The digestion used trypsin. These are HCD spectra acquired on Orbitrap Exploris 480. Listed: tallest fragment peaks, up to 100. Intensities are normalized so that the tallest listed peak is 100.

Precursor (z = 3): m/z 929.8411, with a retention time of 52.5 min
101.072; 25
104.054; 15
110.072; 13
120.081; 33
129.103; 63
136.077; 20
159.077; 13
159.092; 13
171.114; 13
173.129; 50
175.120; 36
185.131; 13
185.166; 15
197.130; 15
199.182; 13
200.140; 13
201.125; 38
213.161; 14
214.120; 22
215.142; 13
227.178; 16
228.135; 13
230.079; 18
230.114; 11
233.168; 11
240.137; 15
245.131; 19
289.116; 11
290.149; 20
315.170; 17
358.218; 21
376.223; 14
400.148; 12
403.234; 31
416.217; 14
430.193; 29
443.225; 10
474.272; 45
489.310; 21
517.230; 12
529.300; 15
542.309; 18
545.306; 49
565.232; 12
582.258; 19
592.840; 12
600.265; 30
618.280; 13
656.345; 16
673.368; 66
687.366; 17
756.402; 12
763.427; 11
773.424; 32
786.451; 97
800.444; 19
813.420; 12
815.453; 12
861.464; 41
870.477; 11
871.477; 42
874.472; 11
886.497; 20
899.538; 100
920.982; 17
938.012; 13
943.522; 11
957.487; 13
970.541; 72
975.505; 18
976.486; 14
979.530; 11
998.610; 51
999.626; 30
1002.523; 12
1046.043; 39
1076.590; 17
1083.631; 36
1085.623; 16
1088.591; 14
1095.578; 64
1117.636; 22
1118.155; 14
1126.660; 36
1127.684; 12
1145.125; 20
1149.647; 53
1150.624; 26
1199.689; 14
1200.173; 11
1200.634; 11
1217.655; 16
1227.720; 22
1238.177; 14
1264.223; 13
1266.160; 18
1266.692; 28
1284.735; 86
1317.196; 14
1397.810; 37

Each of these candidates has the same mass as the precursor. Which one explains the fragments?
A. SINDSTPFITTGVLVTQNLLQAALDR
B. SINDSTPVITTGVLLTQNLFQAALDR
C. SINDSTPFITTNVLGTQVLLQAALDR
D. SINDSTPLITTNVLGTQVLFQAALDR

Option C, SINDSTPFITTNVLGTQVLLQAALDR. For the b and y ions, the match counts are 14 for A, 12 for B, 19 for C and 12 for D.

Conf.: very strong
Fragment matches: 899.54 = y8; 786.45 = y7; 1284.74 = y12; 673.37 = y6; 998.61 = y9; 173.13 = a2; 545.31 = y5; 474.27 = y4; 201.13 = b2; 1397.81 = y13; 1126.66 = y10; 175.12 = y1; 120.08 = F immonium; 403.23 = y3; 600.27 = b6-H2O; 430.19 = b4; 101.07 = Q immonium; 1227.72 = y11; 214.12 = internal-NV; 358.22 = internal-PFI; 290.15 = y2; 245.13 = internal-PF; 230.08 = internal-ND; 315.17 = b3; 656.35 = y6-NH3; 1085.62 = y20^2; 227.18 = internal-LL; 197.13 = internal-IT-H2O; 185.17 = internal-VL-CO; 416.22 = internal-TTNV; 213.16 = internal-VL; 618.28 = b6; 185.13 = internal-AL; 228.14 = internal-IN; 199.18 = internal-LL-CO; 171.11 = internal-LG; 957.49 = b9-H2O; 159.08 = internal-GT; 200.14 = internal-IN-CO; 215.14 = internal-IT; 517.23 = b5; 230.11 = internal-TQ